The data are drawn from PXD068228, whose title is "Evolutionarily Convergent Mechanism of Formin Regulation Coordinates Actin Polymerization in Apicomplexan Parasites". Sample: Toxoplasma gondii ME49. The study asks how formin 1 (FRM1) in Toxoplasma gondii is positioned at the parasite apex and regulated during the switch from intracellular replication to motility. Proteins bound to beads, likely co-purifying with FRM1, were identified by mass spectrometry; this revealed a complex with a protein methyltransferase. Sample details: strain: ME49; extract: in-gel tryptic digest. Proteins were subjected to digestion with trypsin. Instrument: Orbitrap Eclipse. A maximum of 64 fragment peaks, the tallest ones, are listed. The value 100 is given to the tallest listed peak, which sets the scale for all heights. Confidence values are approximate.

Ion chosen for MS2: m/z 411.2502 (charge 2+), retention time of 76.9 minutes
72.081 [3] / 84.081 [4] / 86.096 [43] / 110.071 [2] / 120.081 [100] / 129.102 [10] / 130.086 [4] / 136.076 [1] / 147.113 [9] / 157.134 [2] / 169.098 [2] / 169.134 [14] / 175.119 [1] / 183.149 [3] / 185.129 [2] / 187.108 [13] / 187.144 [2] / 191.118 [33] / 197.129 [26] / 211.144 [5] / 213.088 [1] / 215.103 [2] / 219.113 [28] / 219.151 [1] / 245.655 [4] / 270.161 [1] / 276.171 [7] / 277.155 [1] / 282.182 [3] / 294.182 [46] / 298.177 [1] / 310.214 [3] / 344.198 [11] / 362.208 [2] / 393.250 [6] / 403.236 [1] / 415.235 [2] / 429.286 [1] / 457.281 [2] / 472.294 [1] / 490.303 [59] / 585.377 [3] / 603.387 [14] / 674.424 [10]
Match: FAIPVFK
Est. probability: 99%
Modifications: none; Chemical formula: C43H64N8O8; Calculated mass: 820.4847 Da; Precursor error: +1.4 ppm; Organism: Toxoplasma gondii; Stretches of unproven order: none
Peak labels:
120.08 immonium F
490.30 y4
294.18 y2
86.10 immonium L/I
191.12 a2
219.11 b2
197.13 int. PV
603.39 y5
169.13 int. PV-CO
344.20 int. PVF
674.42 y6
129.10 y1-H2O
147.11 y1
276.17 y2-H2O
393.25 y3
211.14 int. IP
84.08 immonium K-NH3
245.66 y4++
130.09 y1-NH3
282.18 int. AIP
310.21 int. IPV
72.08 immonium V
183.15 int. IP-CO
457.28 int. IPVF
157.13 int. AI-CO
185.13 int. AI
472.29 y4-H2O
277.16 y2-NH3